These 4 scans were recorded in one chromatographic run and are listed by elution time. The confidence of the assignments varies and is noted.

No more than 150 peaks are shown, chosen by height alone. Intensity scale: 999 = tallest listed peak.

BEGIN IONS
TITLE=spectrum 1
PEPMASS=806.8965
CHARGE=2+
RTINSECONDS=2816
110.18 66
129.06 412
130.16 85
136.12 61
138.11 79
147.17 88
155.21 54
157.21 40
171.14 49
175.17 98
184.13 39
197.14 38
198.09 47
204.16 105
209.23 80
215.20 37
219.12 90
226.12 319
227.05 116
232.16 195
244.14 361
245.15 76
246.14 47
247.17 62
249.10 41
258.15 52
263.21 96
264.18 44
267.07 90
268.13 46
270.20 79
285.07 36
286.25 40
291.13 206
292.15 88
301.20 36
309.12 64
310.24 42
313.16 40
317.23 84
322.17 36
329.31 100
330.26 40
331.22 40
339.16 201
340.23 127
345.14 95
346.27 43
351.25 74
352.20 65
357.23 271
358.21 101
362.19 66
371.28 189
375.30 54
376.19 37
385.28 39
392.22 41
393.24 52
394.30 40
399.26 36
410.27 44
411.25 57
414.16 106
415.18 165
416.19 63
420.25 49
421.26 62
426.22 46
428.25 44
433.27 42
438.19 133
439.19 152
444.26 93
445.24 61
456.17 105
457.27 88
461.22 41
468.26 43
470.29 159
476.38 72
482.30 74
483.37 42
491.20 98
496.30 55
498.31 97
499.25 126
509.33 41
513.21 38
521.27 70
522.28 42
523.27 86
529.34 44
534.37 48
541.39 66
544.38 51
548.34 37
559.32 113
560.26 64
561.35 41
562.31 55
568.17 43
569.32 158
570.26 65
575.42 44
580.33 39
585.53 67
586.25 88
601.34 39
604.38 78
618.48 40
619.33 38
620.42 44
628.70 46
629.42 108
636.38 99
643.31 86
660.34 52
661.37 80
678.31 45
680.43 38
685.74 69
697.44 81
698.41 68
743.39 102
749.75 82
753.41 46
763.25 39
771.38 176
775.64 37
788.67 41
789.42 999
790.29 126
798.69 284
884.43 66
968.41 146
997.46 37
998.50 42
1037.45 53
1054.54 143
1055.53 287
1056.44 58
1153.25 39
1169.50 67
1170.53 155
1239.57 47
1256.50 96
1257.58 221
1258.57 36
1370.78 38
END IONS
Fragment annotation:
- 175.17: y1 +R
- 232.16: y2 +G
- 345.14: y3 +I
- 482.30: y4 +H
- 569.32: y5 +S
- 697.44: y6 +Q
- 997.46: y8 +NW
- 499.25: y8++
- 1054.54: y9 +G
- 1169.50: y10 +N(deam)
- 1256.50: y11 +S
- 244.14: b2 +DK
- 357.23: b3 +I
- 444.26: b4 +S
- 559.32: b5 +N(deam)
- 1239.57: y11-NH3
- 226.12: b2-H2O
- 339.16: b3-H2O
- 426.22: b4-H2O
- 329.31: a3
- 570.26: y5 isotope
ID: DKISN(deam)GNWQSHIGR
Reliability: high, 90%
Runners-up: DKISNGNWQ(deam)SHIGR [very low, 5%]
Mods: deamidation on N5; Monoisotopic mass: 1611.7754 Da; Bonds covered: 11 of 13

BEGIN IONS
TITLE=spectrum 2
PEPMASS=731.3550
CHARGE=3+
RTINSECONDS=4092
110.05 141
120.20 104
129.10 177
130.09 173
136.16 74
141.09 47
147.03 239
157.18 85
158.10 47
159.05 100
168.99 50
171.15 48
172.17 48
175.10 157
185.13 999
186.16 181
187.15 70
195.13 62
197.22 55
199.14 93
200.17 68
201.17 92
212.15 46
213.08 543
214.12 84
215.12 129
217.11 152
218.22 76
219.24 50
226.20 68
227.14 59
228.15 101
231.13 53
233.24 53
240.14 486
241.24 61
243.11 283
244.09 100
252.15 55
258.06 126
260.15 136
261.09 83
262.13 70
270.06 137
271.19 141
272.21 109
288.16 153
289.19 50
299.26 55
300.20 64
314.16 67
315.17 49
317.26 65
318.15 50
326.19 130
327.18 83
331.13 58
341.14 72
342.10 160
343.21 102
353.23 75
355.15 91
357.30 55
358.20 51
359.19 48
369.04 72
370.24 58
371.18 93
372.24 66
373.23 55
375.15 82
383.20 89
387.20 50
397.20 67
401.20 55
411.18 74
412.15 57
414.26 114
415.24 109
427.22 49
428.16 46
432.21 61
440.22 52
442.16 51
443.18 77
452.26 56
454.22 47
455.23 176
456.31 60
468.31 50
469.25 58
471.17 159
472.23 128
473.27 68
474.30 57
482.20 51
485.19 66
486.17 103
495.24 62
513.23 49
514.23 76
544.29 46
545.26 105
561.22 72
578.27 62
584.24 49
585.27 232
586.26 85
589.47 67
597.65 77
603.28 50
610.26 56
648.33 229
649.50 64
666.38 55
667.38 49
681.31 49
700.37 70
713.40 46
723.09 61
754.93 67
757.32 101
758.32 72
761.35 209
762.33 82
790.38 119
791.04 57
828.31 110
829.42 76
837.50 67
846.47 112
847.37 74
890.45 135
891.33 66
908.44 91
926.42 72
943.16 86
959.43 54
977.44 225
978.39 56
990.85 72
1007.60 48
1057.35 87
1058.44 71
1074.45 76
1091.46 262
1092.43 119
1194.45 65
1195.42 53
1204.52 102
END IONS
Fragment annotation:
- 147.03: y1 +K
- 260.15: y2 +L
- 375.15: y3 +D
- 585.27: y5 +ID(-h2o)
- 700.37: y6 +D
- 828.31: y8 +GA
- 1057.35: y10 +ND
- 1194.45: y11 +H
- 790.38: y15++
- 213.08: b2 +VL
- 342.10: b3 +E
- 243.11: y2-NH3
- 195.13: b2-H2O
- 411.18: b4-H2O
- 482.20: b5-H2O
- 185.13: a2
- 314.16: a3
- 110.05: H immonium
- 586.26: y5 isotope
- 1058.44: y10 isotope
- 1195.42: y11 isotope
ID: VLESAIANAEHNDGADID(-h2o)DLK
Reliability: moderate, 75%
Runners-up: VLESAIANAEHNDGADIDD(-h2o)LK [very low, 10%]

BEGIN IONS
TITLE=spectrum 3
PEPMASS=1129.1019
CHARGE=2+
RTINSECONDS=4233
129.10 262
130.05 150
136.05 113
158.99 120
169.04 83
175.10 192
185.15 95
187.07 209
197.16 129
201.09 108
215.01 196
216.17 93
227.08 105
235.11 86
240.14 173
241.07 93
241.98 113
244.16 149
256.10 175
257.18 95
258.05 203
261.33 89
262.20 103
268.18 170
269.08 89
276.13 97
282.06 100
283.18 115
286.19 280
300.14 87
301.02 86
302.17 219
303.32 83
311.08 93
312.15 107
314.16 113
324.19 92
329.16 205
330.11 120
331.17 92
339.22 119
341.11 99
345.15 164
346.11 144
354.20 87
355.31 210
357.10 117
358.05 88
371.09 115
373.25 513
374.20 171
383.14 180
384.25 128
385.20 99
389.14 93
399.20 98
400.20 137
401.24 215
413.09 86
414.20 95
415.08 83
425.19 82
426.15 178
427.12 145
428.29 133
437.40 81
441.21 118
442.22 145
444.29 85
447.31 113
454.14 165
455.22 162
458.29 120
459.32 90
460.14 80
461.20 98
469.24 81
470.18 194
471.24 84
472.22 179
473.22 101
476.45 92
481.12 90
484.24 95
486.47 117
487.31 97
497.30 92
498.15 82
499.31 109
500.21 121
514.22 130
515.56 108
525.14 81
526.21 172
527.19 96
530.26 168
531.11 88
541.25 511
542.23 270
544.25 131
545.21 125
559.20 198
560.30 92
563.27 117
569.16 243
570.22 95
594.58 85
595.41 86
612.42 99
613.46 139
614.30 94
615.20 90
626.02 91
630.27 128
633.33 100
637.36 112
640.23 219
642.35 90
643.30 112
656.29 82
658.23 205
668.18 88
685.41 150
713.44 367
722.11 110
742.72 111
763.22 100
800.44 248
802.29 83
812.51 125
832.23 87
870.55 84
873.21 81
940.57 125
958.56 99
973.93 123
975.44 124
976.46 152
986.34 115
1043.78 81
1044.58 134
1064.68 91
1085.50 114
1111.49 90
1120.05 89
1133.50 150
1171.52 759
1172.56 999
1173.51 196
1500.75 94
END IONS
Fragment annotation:
- 276.13: y2 +EK
- 373.25: y3 +P
- 642.35: y5 +LR
- 713.44: y6 +A
- 812.51: y7 +V
- 1171.52: y10 +PVY
- 215.01: b2 +VD
- 286.19: b3 +A
- 401.24: b4 +D
- 472.22: b5 +A
- 559.20: b6 +S
- 658.23: b7 +V
- 1085.50: b11
- 129.10: y1-H2O
- 958.56: y8-NH3
- 197.16: b2-H2O
- 268.18: b3-H2O
- 383.14: b4-H2O
- 454.14: b5-H2O
- 541.25: b6-H2O
- 640.23: b7-H2O
- 187.07: a2
- 630.27: a7
- 136.05: Y immonium
- 374.20: y3 isotope
- 560.30: b6 isotope
ID: VDADASVVDNVPVYVALRPEK as its M+1 isotope
Reliability: very high, 99%
Mods: none; Monoisotopic mass: 2255.1798 Da; Bonds covered: 12 of 20

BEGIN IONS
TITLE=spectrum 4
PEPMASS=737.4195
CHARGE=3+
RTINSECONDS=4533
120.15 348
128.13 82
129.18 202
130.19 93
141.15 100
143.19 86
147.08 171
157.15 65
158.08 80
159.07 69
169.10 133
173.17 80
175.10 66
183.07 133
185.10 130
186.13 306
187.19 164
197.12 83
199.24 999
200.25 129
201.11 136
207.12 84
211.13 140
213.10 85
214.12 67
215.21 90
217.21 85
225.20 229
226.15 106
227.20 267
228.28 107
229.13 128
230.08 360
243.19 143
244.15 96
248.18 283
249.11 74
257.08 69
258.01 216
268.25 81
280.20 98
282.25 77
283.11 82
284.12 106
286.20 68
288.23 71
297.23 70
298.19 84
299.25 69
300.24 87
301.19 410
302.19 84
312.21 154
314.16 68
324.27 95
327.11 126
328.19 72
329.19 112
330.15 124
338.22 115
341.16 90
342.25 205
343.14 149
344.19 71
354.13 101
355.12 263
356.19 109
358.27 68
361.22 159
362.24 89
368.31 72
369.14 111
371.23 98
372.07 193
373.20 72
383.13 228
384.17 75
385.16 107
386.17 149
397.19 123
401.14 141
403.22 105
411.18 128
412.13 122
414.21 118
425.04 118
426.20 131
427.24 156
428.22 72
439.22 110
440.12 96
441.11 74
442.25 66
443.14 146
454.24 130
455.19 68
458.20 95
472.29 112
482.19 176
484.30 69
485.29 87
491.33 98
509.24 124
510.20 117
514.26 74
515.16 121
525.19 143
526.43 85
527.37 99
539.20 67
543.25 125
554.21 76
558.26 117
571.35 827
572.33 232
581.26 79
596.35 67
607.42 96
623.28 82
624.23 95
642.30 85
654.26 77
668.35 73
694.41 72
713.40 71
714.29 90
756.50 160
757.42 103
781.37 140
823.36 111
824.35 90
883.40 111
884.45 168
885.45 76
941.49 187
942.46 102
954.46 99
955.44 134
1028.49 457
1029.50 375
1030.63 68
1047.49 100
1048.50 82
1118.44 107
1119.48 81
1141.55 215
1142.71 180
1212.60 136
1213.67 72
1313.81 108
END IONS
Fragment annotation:
- 147.08: y1 +K
- 248.18: y2 +T
- 361.22: y3 +I
- 571.35: y5 +PL
- 286.20: y5++
- 756.50: y6 +K(cam)
- 884.45: y7 +Q
- 941.49: y8 +G
- 1028.49: y9 +S
- 1141.55: y10 +I
- 1212.60: y11 +A
- 1313.81: y12 +T
- 227.20: b2 +LL
- 342.25: b3 +D
- 527.37: b5 +NA
- 230.08: y2-H2O
- 581.26: b6-NH3
- 199.24: a2
- 314.16: a3
- 572.33: y5 isotope
- 885.45: y7 isotope
- 942.46: y8 isotope
- 1029.50: y9 isotope
- 1142.71: y10 isotope
- 1213.67: y11 isotope
ID: LLDNAAADLTAISGQK(cam)PLITK
Reliability: moderate, 75%

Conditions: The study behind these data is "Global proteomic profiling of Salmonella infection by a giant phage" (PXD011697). The sample analysed here came from Salmonella phage SPN3US. Experimental condition: material: cells; medium: M9CA medium with glucose. Enzymatic digestion was performed using trypsin. Spectra were acquired on Orbitrap Fusion Lumos. The fragment scans are low resolution (about ±0.5 m/z).